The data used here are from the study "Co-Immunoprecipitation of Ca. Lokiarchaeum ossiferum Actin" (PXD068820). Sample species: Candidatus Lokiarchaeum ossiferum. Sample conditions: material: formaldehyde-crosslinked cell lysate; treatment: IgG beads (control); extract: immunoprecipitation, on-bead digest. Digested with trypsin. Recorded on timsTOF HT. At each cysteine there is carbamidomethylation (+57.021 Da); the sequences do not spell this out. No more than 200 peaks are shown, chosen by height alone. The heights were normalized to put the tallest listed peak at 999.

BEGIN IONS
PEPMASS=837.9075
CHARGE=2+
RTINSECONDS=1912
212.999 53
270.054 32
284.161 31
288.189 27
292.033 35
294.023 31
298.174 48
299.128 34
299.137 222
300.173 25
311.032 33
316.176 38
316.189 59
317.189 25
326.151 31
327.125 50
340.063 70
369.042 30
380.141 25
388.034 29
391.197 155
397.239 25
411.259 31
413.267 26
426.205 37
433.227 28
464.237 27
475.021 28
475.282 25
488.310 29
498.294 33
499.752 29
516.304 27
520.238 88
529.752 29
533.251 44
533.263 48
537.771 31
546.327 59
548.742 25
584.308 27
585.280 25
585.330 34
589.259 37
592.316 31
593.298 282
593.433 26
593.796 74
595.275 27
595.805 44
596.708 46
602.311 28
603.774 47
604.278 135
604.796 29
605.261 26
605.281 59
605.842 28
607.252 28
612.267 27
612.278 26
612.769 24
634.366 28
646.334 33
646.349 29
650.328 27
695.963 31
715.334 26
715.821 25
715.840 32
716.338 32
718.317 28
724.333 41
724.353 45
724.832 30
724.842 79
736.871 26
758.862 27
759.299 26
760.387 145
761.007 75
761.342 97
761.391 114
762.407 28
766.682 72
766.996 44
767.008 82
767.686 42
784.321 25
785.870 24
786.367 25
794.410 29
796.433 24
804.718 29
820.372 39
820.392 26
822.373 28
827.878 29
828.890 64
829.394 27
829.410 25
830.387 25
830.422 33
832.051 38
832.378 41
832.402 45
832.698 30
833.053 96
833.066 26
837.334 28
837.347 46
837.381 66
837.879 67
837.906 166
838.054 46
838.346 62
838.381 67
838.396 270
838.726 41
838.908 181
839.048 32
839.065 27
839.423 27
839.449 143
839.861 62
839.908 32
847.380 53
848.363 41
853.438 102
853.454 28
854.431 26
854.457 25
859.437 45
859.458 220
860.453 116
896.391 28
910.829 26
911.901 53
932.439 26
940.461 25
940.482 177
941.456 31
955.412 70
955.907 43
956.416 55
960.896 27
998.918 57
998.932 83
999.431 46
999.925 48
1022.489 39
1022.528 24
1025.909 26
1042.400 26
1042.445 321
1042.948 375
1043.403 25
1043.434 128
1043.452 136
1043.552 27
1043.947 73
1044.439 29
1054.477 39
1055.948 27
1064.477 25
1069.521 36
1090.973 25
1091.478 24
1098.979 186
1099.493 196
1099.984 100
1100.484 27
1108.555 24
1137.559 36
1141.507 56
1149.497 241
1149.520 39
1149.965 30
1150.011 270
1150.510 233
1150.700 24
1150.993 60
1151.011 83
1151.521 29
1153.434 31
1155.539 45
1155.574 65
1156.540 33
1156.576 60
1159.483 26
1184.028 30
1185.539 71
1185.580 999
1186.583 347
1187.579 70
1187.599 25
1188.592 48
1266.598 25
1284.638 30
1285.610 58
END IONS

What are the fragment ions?
- 475.282: y(4)
- 546.327: y(5)
- 796.433: y(7)
- 853.438: y(8)
- 940.482: y(9)
- 1155.574: y(11)
- 724.333: y(13)^2
- 391.197: b(3)
- 520.238: b(4)
- 822.373: b(7)
- 1042.445: b(9)
- 1137.559: y(11)-18
- 1266.598: y(12)-18
- 715.334: y(13)-18^2
- 715.840: y(13)-17^2
- 589.259: b(5)-18
- 718.317: b(6)-17
- 828.890: p-18^2
- 837.906: p^2
- 716.338: y(13)-17^2 isotope
- 724.832: y(13)^2 isotope
- 829.394: p-18^2 isotope
- 1156.576: y(11) isotope

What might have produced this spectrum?
NLYESQSGYSAQSLK (prob. 99%)

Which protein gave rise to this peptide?
Uncharacterized protein (NEF87_005030, A0ABY6HYY7), residues 324 to 338.

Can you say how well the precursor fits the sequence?
Calculated m/z 837.9021 implies an error of +6.4 ppm.

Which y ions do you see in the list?
y4, y5, y7, y8, y9, y11 and y13.

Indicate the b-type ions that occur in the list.
b3, b4, b7 and b9.